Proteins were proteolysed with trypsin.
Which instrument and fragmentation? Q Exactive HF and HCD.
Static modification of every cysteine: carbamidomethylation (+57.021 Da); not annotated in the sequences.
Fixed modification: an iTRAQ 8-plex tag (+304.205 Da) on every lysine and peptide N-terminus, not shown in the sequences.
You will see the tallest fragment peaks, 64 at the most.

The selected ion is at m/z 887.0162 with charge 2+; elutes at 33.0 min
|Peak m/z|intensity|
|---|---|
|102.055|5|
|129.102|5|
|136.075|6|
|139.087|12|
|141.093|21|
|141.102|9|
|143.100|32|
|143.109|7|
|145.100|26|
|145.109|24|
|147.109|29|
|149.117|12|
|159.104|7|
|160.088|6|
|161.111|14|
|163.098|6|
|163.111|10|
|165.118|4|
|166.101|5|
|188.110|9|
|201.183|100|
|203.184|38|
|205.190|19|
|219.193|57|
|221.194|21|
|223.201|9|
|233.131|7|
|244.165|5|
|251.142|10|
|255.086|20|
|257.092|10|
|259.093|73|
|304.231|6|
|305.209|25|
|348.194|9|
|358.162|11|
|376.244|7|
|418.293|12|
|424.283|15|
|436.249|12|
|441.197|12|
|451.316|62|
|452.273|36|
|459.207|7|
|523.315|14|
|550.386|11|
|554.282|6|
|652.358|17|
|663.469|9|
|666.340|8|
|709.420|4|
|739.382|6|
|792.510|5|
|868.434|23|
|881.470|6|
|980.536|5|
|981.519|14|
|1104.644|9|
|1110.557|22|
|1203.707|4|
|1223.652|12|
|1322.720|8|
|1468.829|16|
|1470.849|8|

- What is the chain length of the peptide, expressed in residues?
  10 residues.

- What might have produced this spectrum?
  {"FAESELELVK": "99%"}

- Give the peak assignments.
  * 451.316 = y1
* 452.273 = b1
* 305.209 = cleaved tag
* 868.434 = b5
* 1110.557 = b7
* 652.358 = b3
* 424.283 = a1
* 981.519 = b6
* 523.315 = b2
* 1223.652 = b8
* 550.386 = y2
* 1104.644 = y7-NH3
* 663.469 = y3
* 1322.720 = b9
* 459.207 = int. ESEL
* 739.382 = b4
* 792.510 = y4
* 102.055 = E immonium

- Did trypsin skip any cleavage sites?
  Zero.

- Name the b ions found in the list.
  b1, b2, b3, b4, b5, b6, b7, b8 and b9.